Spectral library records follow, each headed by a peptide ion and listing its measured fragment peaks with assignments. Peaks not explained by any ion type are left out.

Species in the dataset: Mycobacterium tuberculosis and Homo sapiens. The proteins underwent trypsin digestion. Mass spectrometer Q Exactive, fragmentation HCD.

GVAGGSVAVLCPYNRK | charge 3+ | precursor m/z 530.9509
129.102 100 a2
136.075 16 imm(Y)
157.097 32 b2
184.071 2 internal-GGS-H2O
202.081 3 internal-GGS
228.133 4 b3
273.118 3 internal-AGGS
339.192 3 y5^2+
580.313 2 y4
660.341 5 y5-NH3
677.375 19 y5
780.382 32 y6
876.425 2 y7-NH3
893.464 37 y7
992.536 18 y8
1063.566 25 y9
Conf.: 98%

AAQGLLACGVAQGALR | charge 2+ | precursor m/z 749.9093
101.071 47 imm(Q)
115.086 25 a2
143.081 10 b2
158.092 12 y1-NH3
175.119 75 y1
328.160 26 b4
615.355 20 y6
771.443 39 y8
874.450 60 y9
945.490 100 y10
1058.576 64 y11
1228.671 27 y13
Conf.: 99%

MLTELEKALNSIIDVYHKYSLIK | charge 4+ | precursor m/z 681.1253
102.055 5 imm(E)
104.053 34 imm(M)
110.071 11 imm(H)
129.102 33 y1-H2O
130.086 16 y1-NH3
136.075 13 imm(Y)
147.112 18 y1
173.128 6 internal-SI-CO
197.128 6 internal-LT-H2O
200.139 6 internal-KA
201.122 6 internal-SI
203.102 12 internal-TE-CO
215.139 9 internal-LT
217.136 100 a2
228.134 4 internal-LN
231.097 26 internal-TE
243.133 5 internal-EL
245.131 22 b2
260.197 8 y2
315.165 6 internal-LNS
326.170 6 internal-LTE-H2O
344.180 10 internal-LTE
346.178 6 b3
444.767 10 y7^2+
460.312 5 y4
473.223 4 internal-TELE
575.835 8 y9^2+
623.374 10 y5
633.341 5 y10^2+
672.356 7 b12^2+
689.886 11 y11^2+
746.425 5 y12^2+
749.758 6 y19^3+
751.466 11 y6
789.937 5 y13^2+
792.775 4 y20^3+
826.457 18 y21^3+
846.962 7 y14^2+
888.520 14 y7
903.500 8 y15^2+
930.022 5 y16-H2O^2+
939.026 9 y16^2+
1003.078 12 y17^2+
1051.596 15 y8
1067.585 6 y18^2+
1265.688 12 y10
1378.768 12 y11
Conf.: 99%

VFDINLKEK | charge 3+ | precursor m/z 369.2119
120.080 100 imm(F)
129.102 25 y1-H2O
130.086 7 y1-NH3
147.112 7 y1
219.148 7 a2
229.131 9 b2-H2O
258.143 6 y2-H2O
276.154 4 y2
343.159 5 internal-DIN
404.248 8 y3
517.337 4 y4
614.348 3 y5-NH3
631.375 11 y5
744.460 4 y6
Conf.: 99%